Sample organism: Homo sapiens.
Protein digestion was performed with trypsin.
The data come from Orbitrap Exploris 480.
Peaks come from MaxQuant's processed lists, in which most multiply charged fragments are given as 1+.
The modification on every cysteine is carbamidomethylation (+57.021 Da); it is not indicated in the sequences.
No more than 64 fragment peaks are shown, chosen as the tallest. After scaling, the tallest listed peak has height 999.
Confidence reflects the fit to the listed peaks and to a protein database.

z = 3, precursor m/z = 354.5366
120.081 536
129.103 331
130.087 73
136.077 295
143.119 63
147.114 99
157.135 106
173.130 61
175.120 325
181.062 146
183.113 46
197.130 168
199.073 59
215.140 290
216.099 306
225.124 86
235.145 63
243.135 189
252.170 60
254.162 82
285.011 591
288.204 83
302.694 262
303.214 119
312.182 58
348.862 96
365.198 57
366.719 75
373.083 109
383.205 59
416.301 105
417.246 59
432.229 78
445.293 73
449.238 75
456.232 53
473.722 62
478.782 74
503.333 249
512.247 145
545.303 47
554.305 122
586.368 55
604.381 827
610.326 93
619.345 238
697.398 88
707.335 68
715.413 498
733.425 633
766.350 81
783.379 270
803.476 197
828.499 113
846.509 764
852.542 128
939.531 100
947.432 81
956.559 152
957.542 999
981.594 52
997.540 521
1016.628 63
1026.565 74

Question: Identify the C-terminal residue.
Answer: R (arginine).

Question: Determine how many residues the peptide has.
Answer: Residues: 9.

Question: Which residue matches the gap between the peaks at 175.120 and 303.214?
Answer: Gap 128.094: lysine (K), residue mass 128.095.

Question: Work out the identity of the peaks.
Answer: y_1 (175.120) | y_2 (303.214) | y_3 (416.301) | y_4 (503.333) | y_4^2+ (252.170) | y_5 (604.381) | y_5^2+ (302.694) | y_6 (733.425) | y_7 (846.509) | b_2 (216.099) | y_5-18 (586.368) | y_6-18 (715.413) | y_7-18 (828.499) | y_8-18 (956.559) | y_8-17 (957.542) | y_8-18^2+ (478.782) | b_2-17 (199.073) | parent-17^3+ (348.862) | internal-LE-28 (215.140) | internal-LE-18 (225.124) | internal-LE (243.135)

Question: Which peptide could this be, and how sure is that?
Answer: SQLETSLKR
Posterior probability: 0.99
Not ruled out: nothing close

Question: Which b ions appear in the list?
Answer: b2.